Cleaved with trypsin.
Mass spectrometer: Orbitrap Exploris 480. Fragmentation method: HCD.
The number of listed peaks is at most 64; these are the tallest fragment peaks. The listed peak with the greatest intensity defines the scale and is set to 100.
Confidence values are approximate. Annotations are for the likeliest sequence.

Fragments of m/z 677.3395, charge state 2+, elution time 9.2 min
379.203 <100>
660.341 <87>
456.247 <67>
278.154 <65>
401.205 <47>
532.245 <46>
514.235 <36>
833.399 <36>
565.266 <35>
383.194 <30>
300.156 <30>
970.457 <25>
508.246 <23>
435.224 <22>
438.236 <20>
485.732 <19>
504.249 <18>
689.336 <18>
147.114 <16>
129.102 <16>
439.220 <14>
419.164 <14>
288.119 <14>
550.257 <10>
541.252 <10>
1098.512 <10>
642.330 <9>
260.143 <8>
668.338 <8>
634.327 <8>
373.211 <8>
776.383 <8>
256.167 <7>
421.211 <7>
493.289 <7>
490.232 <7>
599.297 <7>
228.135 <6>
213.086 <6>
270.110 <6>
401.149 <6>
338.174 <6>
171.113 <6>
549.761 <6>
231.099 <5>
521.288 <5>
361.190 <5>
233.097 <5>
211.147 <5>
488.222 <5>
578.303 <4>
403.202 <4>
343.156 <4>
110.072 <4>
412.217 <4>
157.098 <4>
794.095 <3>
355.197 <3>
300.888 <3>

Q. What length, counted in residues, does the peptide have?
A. The peptide has 14 residues.

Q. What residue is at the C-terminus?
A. Arginine, written R.

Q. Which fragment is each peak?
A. imm(H) (110.072), a2 (129.102), b2 (157.098), b3 (256.167), b9-H2O++ (401.205), y10++ (485.732), a5 (493.289), b11++ (504.249), b5 (521.288), y11-NH3++ (541.252), y11++ (549.761), b6 (578.303), y12++ (599.297), prec-H2O++ (668.338), y7 (689.336), y8 (776.383), y9 (833.399), y10 (970.457), y11 (1098.512)

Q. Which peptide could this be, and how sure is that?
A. GVVQHGSPGMGATR
Estimated probability: 99%
Alternatives: -